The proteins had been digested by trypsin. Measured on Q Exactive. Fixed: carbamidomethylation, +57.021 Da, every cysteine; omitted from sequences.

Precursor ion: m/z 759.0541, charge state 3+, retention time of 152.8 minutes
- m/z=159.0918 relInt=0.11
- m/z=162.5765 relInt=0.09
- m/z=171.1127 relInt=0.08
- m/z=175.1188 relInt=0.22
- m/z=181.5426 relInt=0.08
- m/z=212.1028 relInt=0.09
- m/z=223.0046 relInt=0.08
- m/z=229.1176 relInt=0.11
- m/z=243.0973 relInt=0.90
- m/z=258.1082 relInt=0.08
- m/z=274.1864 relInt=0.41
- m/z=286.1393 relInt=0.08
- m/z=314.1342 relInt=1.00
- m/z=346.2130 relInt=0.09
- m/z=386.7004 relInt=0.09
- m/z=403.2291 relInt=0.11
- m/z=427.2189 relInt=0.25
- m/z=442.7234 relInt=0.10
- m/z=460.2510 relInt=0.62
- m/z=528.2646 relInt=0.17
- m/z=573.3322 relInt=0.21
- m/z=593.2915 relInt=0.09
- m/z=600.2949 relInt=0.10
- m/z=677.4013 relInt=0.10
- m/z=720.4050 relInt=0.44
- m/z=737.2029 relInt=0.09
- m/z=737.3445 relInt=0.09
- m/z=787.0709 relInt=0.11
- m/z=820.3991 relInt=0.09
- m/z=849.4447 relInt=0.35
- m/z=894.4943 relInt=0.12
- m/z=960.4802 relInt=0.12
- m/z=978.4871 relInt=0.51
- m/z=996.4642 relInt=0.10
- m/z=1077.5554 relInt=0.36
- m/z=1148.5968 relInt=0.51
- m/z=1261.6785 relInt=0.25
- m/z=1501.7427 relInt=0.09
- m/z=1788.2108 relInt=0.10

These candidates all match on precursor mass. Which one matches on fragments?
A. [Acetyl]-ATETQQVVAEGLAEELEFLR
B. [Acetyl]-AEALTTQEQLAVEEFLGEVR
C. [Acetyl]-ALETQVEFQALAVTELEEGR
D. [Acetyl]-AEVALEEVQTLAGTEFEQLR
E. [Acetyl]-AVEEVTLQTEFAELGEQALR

B.

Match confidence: 0.99
Identified fragments: 175.1188 (y1); 274.1864 (y2); 403.2291 (y3); 460.2510 (y4); 573.3322 (y5); 720.4050 (y6); 849.4447 (y7); 978.4871 (y8); 1077.5554 (y9); 1148.5968 (y10); 1261.6785 (y11); 243.0973 (b2); 314.1342 (b3); 427.2189 (b4); 528.2646 (b5); 960.4802 (y8-H2O); 1501.7427 (y13-NH3); 996.4642 (b9-H2O); 286.1393 (a3); 171.1127 (int AV); 229.1176 (int VE); 258.1082 (int QE)